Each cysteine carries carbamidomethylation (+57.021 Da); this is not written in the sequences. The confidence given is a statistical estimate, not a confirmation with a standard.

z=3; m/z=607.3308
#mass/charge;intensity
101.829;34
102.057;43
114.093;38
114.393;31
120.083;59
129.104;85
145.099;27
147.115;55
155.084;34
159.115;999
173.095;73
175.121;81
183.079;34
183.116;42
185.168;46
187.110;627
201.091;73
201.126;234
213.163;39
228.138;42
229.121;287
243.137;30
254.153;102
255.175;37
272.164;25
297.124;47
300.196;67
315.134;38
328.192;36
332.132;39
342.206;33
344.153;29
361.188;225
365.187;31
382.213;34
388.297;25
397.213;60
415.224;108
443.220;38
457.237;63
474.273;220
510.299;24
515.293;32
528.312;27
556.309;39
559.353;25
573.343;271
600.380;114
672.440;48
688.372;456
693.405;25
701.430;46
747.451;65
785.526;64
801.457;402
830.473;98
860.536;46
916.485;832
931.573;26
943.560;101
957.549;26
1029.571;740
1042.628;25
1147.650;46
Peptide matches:
#1 VEAEMIDTALFPDLKK (confidence 0.90)
Modified residues: none
Molecular formula: C82H134N18O26S
Precursor mass error: +14.7 ppm
Explained intensity: 14%
Bonds covered: 8 of 15
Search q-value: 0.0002
Residues whose order the peaks leave open: V1-E2, A3-I6, D7-T8, P12-D13, L14-K15
Peak labels:
immonium E 102.057
immonium F 120.083
y1-H2O 129.104
y1 147.115
a2 201.126
b2 229.121
a3 272.164
y3 388.297
y5 600.380
y6 747.451
y7 860.536
y8 931.573
y10 1147.650
Likely interfering peptide: EANILLIEGIK [z=2] - b2 201.091, b3 315.134, y5 559.353, y6 672.440, y7 785.526

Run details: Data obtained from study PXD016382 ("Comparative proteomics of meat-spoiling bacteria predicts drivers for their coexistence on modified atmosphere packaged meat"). The peptides result from digestion with trypsin. Spectra were recorded on Q Exactive HF-X using HCD fragmentation.